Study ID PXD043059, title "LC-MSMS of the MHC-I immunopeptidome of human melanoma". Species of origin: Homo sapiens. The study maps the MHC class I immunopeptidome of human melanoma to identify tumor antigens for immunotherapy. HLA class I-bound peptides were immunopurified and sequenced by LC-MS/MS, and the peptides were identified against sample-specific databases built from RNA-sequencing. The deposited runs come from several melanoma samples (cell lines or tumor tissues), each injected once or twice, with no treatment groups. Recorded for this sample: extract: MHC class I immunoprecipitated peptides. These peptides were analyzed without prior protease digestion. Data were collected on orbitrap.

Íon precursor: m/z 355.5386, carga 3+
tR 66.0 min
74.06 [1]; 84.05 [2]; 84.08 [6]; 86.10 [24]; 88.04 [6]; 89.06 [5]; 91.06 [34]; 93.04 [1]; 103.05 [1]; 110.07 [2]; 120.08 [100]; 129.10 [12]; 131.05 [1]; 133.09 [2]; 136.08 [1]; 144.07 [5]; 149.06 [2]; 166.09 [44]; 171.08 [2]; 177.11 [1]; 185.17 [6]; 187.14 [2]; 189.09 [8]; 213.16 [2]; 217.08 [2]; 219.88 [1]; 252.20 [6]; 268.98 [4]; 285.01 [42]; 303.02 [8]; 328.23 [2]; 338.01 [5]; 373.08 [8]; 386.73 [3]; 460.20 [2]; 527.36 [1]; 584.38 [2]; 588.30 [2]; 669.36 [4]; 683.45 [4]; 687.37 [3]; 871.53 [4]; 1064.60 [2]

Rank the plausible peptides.
1) DTKDKVLVF, high

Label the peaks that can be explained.
m/z 166.09: y1
m/z 217.08: b2
m/z 460.20: b4
m/z 588.30: b5
m/z 687.37: b6
m/z 669.36: b6-H2O
m/z 88.04: a1
m/z 189.09: a2
m/z 1064.60: p
m/z 185.17: int. VL-CO
m/z 213.16: int. VL
m/z 74.06: Imm-T
m/z 84.08: Imm-K-NH3
m/z 86.10: Imm-L/I
m/z 120.08: Imm-F

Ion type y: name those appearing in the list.
y1.

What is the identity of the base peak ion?
m/z 120.08 is due to Imm-F, that is, the immonium ion of phenylalanine.

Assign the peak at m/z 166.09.
The signal at m/z 166.09 corresponds to y1, namely the last residue (F), charge 1+.

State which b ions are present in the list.
b2, b4, b5 and b6.